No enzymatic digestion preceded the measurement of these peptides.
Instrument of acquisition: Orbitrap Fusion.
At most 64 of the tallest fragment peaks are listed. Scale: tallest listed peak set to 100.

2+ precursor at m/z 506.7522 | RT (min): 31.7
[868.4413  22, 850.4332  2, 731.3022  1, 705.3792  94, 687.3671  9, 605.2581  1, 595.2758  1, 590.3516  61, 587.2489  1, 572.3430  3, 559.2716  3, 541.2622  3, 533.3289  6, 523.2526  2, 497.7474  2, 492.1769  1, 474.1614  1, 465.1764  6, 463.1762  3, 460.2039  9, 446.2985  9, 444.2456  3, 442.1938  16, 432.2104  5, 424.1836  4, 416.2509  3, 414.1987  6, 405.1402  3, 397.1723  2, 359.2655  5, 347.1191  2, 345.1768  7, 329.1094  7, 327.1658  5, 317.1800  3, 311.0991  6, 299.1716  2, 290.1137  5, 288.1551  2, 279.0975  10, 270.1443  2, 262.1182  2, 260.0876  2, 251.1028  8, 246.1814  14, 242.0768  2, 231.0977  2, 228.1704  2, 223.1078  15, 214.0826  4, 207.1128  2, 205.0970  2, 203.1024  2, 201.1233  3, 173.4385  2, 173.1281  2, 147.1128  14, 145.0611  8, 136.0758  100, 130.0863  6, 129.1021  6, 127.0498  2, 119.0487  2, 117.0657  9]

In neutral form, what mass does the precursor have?
Using (m/z − 1.00728) × 2, the mass is 1011.490 Da.

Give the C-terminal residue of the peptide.
It is lysine (K).

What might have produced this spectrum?
GSYDGSSLVK, probability 99%

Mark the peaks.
[(147.1128, "y1+"), (246.1814, "y2+"), (359.2655, "y3+"), (446.2985, "y4+"), (533.3289, "y5+"), (590.3516, "y6+"), (705.3792, "y7+"), (868.4413, "y8+"), (145.0611, "b2+"), (129.1021, "y1-H2O+"), (130.0863, "y1-NH3+"), (228.1704, "y2-H2O+"), (572.3430, "y6-H2O+"), (687.3671, "y7-H2O+"), (850.4332, "y8-H2O+"), (127.0498, "b2-H2O+"), (290.1137, "b3-H2O+"), (405.1402, "b4-H2O+"), (117.0657, "a2+"), (497.7474, "p-H2O++"), (173.1281, "SL-CO internal"), (201.1233, "SL internal"), (223.1078, "SY-CO internal"), (242.0768, "DGS-H2O internal"), (251.1028, "SY internal"), (260.0876, "DGS internal"), (270.1443, "SSL-H2O internal"), (279.0975, "YD internal"), (288.1551, "SSL internal"), (345.1768, "GSSL internal"), (347.1191, "DGSS internal"), (136.0758, "Y immonium")]

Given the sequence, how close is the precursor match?
Error in ppm: +2.5 (calculated m/z 506.7509).

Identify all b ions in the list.
b2.

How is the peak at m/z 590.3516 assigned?
The m/z 590.3516 peak is y6+, meaning the last 6 residues (GSSLVK), charge 1+.

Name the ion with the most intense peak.
The peak at m/z 136.0758 is the ion Y immonium, which here means the immonium ion of tyrosine.